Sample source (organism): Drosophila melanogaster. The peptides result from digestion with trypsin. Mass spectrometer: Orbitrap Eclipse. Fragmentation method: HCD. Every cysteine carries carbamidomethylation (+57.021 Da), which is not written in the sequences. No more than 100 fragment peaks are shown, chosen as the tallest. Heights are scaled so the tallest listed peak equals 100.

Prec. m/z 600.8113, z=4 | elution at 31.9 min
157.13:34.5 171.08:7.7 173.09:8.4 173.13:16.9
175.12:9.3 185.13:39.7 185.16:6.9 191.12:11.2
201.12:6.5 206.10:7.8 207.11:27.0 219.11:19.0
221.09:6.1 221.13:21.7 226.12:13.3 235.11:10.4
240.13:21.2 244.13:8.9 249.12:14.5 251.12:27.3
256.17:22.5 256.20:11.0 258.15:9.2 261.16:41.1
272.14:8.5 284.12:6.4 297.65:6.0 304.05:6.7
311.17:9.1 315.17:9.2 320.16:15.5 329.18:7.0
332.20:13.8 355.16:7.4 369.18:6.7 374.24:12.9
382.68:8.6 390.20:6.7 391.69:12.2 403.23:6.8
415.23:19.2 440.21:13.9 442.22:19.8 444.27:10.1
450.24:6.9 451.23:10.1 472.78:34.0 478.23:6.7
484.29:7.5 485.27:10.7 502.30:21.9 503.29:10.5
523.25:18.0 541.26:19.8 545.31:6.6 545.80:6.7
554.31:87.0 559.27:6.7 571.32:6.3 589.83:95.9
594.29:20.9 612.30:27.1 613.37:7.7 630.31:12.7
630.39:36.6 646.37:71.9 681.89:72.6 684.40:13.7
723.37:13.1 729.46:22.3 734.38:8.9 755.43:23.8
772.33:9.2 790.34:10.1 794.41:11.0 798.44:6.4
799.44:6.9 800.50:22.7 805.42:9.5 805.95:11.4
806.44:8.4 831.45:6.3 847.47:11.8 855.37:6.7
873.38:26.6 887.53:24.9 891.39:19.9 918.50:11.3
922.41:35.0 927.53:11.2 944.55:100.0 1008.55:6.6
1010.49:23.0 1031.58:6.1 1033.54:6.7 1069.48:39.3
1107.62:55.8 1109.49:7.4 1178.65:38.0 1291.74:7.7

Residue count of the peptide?
The peptide is 22 residues long.

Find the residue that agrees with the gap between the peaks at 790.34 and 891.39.
Observed 101.05, residue mass 101.05, matched to threonine (T).

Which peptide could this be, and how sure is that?
EKEATACTFALAYGSAVKQINK
Confidence: 0.99

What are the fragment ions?
- 157.13: internal AL-28
- 173.09: internal AT
- 185.13: internal AL
- 191.12: internal FA-28
- 207.11: internal AY-28
- 219.11: internal FA
- 221.09: internal YG
- 221.13: internal TF-28
- 235.11: internal AY
- 240.13: b2-18
- 244.13: y2-17
- 249.12: internal TF
- 256.17: internal ALA
- 258.15: b2
- 261.16: y2
- 311.17: internal KEA-18
- 315.17: internal GSAV
- 320.16: internal TFA
- 329.18: internal KEA
- 332.20: internal FAL
- 369.18: b3-18
- 374.24: y3
- 403.23: internal FALA
- 440.21: b4-18
- 444.27: y8^2
- 472.78: y9^2
- 484.29: y4-18
- 485.27: y4-17
- 502.30: y4
- 541.26: b5-18
- 545.31: y10-18^2
- 545.80: y10-17^2
- 554.31: y10^2
- 559.27: b5
- 589.83: y11^2
- 612.30: b6-18
- 613.37: y5-17
- 630.31: b6
- 630.39: y5
- 646.37: y12^2
- 681.89: y13^2
- 729.46: y6
- 755.43: y14^2
- 772.33: b7-18
- 790.34: b7
- 800.50: y7
- 805.95: y15^2
- 873.38: b8-18
- 887.53: y8
- 891.39: b8
- 927.53: y9-17
- 944.55: y9
- 1107.62: y10
- 1109.49: b10
- 1178.65: y11
- 1291.74: y12

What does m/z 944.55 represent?
Peak m/z 944.55 -> y9: the last 9 residues (GSAVKQINK), charge 1+.

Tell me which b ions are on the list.
b2, b5, b6, b7, b8 and b10.